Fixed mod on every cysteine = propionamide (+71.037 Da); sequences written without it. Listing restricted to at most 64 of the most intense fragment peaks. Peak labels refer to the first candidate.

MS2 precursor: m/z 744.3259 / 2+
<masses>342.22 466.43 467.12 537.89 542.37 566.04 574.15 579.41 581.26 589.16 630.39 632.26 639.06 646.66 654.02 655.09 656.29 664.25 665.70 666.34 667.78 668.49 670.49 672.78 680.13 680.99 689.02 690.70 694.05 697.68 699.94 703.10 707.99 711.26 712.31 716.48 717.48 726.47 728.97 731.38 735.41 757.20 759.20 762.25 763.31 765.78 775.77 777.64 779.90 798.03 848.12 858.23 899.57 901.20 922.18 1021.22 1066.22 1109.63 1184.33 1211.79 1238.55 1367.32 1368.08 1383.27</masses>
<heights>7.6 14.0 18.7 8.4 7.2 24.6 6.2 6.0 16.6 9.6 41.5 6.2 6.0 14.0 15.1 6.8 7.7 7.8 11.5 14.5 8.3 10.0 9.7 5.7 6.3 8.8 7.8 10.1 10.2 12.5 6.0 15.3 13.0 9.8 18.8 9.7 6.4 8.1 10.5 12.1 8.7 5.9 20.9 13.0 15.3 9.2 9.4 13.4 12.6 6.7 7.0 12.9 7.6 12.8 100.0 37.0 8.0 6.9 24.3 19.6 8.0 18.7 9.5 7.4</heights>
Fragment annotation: 630.39 y(5), 759.20 y(6) +E, 922.18 y(7) +Y, 1021.22 y(8) +V, 1184.33 y(9) +Y, 467.12 b(3) +CEY, 566.04 b(4) +V, 728.97 b(5) +Y, 858.23 b(6) +E, 711.26 b(5)-H2O, 1066.22 b(8)-NH3, 735.41 parent-H2O²⁺
What it could be:
1. CEYVYEPQEEK [0.90]
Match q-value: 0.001

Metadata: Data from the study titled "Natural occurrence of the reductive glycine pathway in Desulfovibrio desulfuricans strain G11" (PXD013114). Origin (species): Desulfovibrio falkowii. The sample: strain: G11 (DSM 7057); material: cells; medium: heterotrophic (acetate/H2/CO2/sulphate); time: late exponential phase. Protein cleavage by trypsin. The spectra come from LTQ Orbitrap, and fragmentation was by CID. Low-resolution MS/MS; allow 0.5 m/z on fragment masses.